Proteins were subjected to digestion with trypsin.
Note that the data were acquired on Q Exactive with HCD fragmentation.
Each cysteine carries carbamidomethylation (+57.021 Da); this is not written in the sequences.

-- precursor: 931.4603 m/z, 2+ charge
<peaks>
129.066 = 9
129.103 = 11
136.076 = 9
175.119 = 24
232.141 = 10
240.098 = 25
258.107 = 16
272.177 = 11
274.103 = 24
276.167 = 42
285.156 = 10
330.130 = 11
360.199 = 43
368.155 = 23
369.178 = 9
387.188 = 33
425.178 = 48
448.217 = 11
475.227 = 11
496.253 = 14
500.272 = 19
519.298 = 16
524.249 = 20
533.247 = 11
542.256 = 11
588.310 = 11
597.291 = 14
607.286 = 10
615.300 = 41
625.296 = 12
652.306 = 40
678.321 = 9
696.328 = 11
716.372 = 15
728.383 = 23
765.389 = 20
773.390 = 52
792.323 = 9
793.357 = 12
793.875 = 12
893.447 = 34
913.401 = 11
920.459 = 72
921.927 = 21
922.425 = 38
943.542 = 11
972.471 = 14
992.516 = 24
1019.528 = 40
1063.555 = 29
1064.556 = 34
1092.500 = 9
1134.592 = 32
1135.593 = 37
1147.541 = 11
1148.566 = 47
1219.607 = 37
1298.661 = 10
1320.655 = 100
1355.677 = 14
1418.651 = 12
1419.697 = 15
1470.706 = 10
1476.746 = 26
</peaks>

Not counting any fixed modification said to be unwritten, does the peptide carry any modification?
No.

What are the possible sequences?
EQQGVTAEVFGGALDGQR
Certainty: firm

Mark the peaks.
175.12 y(1)
360.20 y(3)
475.23 y(4)
588.31 y(5)
716.37 y(7)
773.39 y(8)
920.46 y(9)
1019.53 y(10)
1148.57 y(11)
1219.61 y(12)
1320.66 y(13)
1476.75 y(15)
258.11 b(2)
542.26 b(5)
240.10 b(2)-H2O
368.16 b(3)-H2O
425.18 b(4)-H2O
524.25 b(5)-H2O
625.30 b(6)-H2O
696.33 b(7)-H2O
129.07 int. GA
285.16 int. QGV

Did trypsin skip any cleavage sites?
The peptide contains none.

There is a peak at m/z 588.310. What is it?
The ion y(5) gives the peak at m/z 588.310; it corresponds to the last 5 residues (LDGQR), charge 1+.

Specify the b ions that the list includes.
b2 and b5.

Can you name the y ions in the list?
y1, y3, y4, y5, y7, y8, y9, y10, y11, y12, y13 and y15.